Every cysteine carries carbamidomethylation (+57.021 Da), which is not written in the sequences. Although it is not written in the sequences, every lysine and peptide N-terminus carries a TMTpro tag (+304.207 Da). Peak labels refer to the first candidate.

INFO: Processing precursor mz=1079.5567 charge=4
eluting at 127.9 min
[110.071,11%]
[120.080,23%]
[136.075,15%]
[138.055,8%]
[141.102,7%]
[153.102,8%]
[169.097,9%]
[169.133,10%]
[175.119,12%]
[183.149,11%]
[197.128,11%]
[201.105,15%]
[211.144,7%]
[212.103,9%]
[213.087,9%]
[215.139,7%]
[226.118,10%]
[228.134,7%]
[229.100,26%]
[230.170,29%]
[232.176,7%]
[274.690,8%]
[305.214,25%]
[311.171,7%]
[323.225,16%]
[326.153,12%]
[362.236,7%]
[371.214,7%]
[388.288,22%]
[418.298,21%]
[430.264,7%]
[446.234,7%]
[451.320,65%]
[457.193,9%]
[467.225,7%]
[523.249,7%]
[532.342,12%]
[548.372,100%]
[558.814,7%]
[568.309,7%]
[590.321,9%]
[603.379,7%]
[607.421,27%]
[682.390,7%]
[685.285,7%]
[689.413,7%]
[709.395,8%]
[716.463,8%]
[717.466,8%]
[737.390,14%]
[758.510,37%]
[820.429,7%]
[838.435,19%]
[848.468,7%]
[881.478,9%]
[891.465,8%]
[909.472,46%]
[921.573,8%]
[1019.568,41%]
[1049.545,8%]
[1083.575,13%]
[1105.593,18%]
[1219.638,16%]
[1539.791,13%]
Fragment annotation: {"imm F": 120.080, "imm Y": 136.075, "internal AP-28": 141.102, "internal AP": 169.097, "internal PV-28": 169.133, "internal PL-28": 183.149, "internal PV": 197.128, "internal PM-28": 201.105, "internal PL": 211.144, "internal PN": 212.103, "internal PD": 213.087, "internal PM": 229.100, "y2(2+)": 274.690, "tag ion": 305.214, "internal PVGG": 311.171, "internal PMP": 326.153, "b1": 362.236, "y1": 451.320, "internal PMPM": 457.193, "internal PSPNA": 467.225, "internal PVGGPD": 523.249, "y2": 548.372, "b5": 590.321, "internal PMPMPM": 685.285, "a6": 709.395, "b6": 737.390, "y4": 758.510, "b7-18": 820.429, "b7": 838.435, "a8": 881.478, "b8-18": 891.465, "b8": 909.472, "y5": 921.573, "b10": 1105.593, "b12": 1219.638, "y26-18(2+)": 1539.791}
Best hit: GGGGGFTAPVGGPDGIVPMPMPMPMPSPNAPFAYPLPK
Est. probability: 90%
PTMs: only the fixed ones
Formula: C186[13C]14H306N42[15N]4O51S4
Precursor mass error: -0.5 ppm
Bond coverage: 11 of 37
Protein match: IST1 homolog (Ist1, Q9CX00)
Observed mass: 4314.198 Da

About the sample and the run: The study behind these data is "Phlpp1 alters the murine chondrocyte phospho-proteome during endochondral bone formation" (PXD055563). Sample organism: Mus musculus. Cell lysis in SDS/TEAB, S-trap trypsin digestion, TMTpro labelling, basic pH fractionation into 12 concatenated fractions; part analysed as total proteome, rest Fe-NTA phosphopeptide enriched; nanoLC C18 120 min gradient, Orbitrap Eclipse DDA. Recorded for this sample: material: chondrocytes; extract: total protein (unenriched); fraction: 06. Proteins were cut into peptides with trypsin.